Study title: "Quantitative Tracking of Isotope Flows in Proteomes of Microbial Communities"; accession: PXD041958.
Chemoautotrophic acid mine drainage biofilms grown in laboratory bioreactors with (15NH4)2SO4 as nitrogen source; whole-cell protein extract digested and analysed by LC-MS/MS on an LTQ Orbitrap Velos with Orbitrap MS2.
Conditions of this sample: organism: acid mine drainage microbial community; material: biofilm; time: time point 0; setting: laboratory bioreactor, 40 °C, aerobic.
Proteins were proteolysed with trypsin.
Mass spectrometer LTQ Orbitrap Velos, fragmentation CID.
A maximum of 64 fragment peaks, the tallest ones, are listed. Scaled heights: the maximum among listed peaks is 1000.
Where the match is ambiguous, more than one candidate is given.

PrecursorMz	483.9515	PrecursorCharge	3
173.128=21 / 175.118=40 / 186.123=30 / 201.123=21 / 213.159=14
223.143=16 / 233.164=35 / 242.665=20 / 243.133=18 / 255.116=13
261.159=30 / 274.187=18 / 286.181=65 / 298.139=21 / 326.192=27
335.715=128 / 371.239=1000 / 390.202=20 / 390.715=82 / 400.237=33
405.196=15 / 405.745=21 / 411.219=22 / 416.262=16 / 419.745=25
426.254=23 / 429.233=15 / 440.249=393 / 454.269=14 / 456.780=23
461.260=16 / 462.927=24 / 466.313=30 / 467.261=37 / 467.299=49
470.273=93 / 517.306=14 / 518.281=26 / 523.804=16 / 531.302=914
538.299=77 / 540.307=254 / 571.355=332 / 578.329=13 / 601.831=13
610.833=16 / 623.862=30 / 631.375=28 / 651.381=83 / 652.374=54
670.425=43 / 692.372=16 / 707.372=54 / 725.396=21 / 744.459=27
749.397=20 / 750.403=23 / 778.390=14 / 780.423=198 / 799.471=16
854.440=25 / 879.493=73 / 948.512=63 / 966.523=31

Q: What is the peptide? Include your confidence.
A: APQQILEVSLPVR
Probability correct: 0.99
Lower-ranked matches: nothing close

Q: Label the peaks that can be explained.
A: [(371.239, "y3"), (571.355, "y5"), (780.423, "b7"), (335.715, "y6++"), (651.381, "b6"), (538.299, "b5"), (879.493, "b8"), (286.181, "y5++"), (948.512, "b9-H2O"), (467.299, "y4-NH3"), (670.425, "y6"), (175.118, "y1"), (467.261, "PQQI internal"), (400.237, "y7++"), (966.523, "b9"), (466.313, "y4-H2O"), (186.123, "y3++"), (456.780, "y8++"), (201.123, "SL internal"), (173.128, "SL-CO internal"), (242.665, "y4++"), (243.133, "LE internal"), (274.187, "y2"), (799.471, "y7"), (429.233, "LEVS internal")]

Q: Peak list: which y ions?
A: y1, y2, y3, y4, y5, y6, y7 and y8.